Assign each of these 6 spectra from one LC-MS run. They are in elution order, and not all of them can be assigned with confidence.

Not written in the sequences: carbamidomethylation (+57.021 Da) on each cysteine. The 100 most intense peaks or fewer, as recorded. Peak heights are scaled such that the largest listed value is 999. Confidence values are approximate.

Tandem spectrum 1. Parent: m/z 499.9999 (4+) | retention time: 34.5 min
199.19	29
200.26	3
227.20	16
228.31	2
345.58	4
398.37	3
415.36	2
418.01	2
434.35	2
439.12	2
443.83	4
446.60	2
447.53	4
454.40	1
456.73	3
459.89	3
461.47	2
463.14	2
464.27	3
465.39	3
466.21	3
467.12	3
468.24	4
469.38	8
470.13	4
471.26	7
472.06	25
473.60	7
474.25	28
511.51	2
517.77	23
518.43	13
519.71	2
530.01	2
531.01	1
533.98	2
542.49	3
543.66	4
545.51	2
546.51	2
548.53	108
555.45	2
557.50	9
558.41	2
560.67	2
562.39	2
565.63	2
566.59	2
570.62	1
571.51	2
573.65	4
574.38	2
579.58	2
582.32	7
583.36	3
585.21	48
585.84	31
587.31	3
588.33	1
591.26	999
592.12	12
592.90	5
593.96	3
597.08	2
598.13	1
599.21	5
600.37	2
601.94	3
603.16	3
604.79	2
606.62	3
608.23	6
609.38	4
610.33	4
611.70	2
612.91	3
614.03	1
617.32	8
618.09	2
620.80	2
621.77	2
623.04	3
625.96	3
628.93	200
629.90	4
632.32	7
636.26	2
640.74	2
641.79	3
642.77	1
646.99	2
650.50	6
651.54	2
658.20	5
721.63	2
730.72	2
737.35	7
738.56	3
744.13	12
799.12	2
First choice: LLQRPPEEPAAHADCHR (0.90)
Modifications: only the fixed ones; Theoretical neutral mass: 1995.9697 Da; Backbone bonds with an ion: 4 of 16; Taxon: Bos taurus; Measured neutral mass: 1995.970 Da
Peak assignments: y15^3 or b5-17 at 591.26; y16^3 at 628.93; y14^3 at 548.53; a2 at 199.19; y3 at 472.06; y9^2 at 517.77

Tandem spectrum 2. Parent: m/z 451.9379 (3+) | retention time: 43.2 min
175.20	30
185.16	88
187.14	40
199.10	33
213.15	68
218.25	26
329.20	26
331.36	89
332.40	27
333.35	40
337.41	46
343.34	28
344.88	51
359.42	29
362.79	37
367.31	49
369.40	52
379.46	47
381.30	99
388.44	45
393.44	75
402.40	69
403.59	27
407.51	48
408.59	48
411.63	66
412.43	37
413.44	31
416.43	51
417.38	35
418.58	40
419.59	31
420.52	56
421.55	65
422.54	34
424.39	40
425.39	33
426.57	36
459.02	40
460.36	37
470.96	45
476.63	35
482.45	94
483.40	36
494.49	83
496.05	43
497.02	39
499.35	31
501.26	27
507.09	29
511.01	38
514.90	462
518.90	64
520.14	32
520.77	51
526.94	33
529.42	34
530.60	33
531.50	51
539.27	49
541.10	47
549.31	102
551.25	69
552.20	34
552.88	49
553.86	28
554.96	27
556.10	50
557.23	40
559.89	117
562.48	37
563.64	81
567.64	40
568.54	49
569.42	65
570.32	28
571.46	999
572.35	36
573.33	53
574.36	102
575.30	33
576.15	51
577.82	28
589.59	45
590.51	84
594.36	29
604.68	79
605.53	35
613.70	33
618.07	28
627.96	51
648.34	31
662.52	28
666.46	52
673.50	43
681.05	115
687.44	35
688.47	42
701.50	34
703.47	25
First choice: not identified
Measured neutral mass: 1352.792 Da

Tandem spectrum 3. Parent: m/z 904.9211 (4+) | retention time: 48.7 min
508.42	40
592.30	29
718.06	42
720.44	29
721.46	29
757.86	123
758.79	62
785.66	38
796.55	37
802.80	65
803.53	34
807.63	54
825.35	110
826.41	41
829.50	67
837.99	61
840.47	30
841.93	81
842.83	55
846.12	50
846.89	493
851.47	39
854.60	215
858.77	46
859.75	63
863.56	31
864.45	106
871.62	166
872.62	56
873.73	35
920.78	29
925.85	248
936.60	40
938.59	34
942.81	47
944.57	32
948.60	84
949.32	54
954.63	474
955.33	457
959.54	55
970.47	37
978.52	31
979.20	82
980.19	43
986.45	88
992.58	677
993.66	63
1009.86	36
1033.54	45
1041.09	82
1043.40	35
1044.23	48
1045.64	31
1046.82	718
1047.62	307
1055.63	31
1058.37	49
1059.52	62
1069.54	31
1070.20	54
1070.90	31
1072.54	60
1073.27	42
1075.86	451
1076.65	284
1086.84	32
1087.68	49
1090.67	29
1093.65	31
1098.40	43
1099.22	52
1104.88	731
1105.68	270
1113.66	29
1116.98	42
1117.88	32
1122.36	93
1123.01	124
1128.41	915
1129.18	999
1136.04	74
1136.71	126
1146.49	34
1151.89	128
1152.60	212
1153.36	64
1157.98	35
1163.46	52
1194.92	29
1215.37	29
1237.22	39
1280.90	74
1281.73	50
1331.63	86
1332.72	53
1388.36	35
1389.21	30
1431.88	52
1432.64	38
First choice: YAASSYLSLTSSDWKSKGSYSCEVTHEGSTVTK (0.99)
Modifications: only the fixed ones; Theoretical neutral mass: 3615.6675 Da; Backbone bonds with an ion: 11 of 32; Measured neutral mass: 3615.655 Da
Peak assignments: y31^3 at 1128.41; y30^3 at 1104.88; y28^3 at 1046.82; y27^3 at 992.58; y26^3 at 954.63; y29^3 at 1075.86; y25^3 at 925.85; y16^2 at 871.62; b8-18 or y22^3 at 825.35; y31-18^3 at 1122.36; y26-18^3 at 948.60; y18^2 at 979.20; y9 at 959.54; y6 at 592.30

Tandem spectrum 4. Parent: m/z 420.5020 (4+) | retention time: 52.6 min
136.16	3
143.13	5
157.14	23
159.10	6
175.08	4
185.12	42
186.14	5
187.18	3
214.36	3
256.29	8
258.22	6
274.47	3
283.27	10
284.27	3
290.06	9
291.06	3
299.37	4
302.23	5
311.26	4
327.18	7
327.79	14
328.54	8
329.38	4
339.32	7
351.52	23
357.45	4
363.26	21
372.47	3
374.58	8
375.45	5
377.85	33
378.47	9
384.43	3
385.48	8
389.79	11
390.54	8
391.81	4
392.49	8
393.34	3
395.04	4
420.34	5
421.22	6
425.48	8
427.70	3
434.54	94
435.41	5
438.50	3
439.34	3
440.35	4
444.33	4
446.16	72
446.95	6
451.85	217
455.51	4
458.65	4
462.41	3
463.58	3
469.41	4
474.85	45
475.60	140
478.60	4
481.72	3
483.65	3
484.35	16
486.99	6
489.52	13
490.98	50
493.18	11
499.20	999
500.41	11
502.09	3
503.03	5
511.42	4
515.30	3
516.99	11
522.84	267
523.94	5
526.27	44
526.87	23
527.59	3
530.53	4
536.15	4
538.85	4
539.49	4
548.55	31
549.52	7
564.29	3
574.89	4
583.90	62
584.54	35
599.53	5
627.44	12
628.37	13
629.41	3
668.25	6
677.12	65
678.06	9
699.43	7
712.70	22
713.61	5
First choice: LAAAWDALIVRPARR (0.99)
Modifications: none; Theoretical neutral mass: 1677.9791 Da; Backbone bonds with an ion: 10 of 14; Taxon: Bos taurus; Measured neutral mass: 1677.979 Da
Peak assignments: y4 at 499.20; y14^3 at 522.84; y11^3 at 451.85; y12^3 at 475.60; y7^2 at 434.54; y11^2 at 677.12; y10^2 at 583.90; y8^2 at 490.98; y9^2 at 526.27; b2 at 185.12; y6^2 at 377.85; y9^3 at 351.52; y12^2 at 712.70

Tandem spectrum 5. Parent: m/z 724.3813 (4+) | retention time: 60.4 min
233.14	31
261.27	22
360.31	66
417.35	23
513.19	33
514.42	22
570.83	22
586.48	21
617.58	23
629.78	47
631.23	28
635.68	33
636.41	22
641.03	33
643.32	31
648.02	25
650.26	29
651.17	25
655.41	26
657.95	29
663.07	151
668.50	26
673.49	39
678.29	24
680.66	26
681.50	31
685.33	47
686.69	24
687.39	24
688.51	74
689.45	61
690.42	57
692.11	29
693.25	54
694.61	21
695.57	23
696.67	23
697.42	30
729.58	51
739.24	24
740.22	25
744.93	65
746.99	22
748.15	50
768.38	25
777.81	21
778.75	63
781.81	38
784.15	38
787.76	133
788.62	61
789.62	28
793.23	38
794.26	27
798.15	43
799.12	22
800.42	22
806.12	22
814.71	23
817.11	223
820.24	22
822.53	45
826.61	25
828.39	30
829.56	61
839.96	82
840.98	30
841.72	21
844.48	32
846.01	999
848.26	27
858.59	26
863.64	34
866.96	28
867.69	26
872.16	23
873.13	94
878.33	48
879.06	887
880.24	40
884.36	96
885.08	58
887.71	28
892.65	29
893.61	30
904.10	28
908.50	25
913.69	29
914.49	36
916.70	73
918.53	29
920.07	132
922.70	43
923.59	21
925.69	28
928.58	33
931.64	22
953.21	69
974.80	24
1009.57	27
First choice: M(ox)LVSSEDVLHSWAVPSLGLKTDAIPGR (0.98)
Modifications: oxidation on M1; Theoretical neutral mass: 2893.5008 Da; Backbone bonds with an ion: 6 of 26; Measured neutral mass: 2893.496 Da
Peak assignments: y24^3 at 846.01; y25^3 at 879.06; y23^3 at 817.11; y13^2 at 663.07; y17^2 at 884.36; y25-18^3 at 873.13; y24-18^3 at 839.96; b3 at 360.31; y7 at 729.58; b2 at 261.27

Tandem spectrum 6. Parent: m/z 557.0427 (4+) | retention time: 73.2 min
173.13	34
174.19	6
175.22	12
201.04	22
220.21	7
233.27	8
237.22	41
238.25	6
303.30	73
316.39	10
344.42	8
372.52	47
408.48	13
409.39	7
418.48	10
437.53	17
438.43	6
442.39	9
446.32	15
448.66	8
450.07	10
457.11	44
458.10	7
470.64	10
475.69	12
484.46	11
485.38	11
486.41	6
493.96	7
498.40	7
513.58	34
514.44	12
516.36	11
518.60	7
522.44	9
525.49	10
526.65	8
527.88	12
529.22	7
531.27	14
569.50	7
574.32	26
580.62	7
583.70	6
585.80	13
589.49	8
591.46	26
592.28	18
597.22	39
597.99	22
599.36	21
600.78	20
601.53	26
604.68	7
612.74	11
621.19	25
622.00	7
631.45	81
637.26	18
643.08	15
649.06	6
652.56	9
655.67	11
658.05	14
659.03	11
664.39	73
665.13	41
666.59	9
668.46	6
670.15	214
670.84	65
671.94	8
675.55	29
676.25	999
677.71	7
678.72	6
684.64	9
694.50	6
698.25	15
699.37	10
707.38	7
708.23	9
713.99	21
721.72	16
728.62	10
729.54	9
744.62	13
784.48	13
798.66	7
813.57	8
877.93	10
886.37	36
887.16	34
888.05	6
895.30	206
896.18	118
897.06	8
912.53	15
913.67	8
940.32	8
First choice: LQRGGSAPEGAAYAAPPRGSSPK (0.99)
Modifications: none; Theoretical neutral mass: 2224.1349 Da; Backbone bonds with an ion: 2 of 22; Taxon: Bos taurus; Measured neutral mass: 2224.142 Da
Peak assignments: b7 at 670.15; b19-18^2 at 895.30; y6 at 631.45; y5-18 at 457.11; y5-18 isotope at 458.10

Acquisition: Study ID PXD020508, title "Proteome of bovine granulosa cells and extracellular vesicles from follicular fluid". Organism of origin: Bos taurus. Recorded for this sample: material: granulosa cells; setting: small antral follicles 3-6 mm; extract: SDS-PAGE 10 bands, in-gel trypsin digest. The proteins were cleaved with trypsin. These spectra were measured on LTQ Orbitrap Velos. The fragment scans are low resolution (about ±0.5 m/z).